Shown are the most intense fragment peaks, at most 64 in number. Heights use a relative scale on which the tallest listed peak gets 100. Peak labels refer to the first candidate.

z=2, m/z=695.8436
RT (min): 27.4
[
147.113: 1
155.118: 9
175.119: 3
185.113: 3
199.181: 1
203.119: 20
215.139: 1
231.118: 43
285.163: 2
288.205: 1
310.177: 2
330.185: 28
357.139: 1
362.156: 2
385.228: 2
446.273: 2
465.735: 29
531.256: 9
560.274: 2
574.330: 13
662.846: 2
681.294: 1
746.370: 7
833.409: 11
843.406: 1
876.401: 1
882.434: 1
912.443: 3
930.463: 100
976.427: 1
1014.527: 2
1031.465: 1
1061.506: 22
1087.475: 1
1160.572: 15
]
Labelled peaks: 175.119 y1+ | 203.119 a2+ | 215.139 internal TI | 231.118 b2+ | 288.205 y2+ | 330.185 b3+ | 357.139 internal PSGD | 362.156 internal MVM | 446.273 y4+ | 465.735 y9++ | 531.256 y10++ | 574.330 y5+ | 833.409 y8+ | 930.463 y9+ | 1061.506 y10+ | 1160.572 y11+
Sequence: VMVMPSGDQGTIR (0.99)
Modified residues: none; Chemical formula: C57H99N17O19S2; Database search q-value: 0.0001; Order not shown by the fragments: V1-M2, S6-D8, G10-T11

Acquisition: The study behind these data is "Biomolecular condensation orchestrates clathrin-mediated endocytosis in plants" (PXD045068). Source organism: Arabidopsis thaliana. Sample details: strain: PSB-D; material: cell suspension culture. The proteins had been digested by trypsin. Spectrometer: Q Exactive.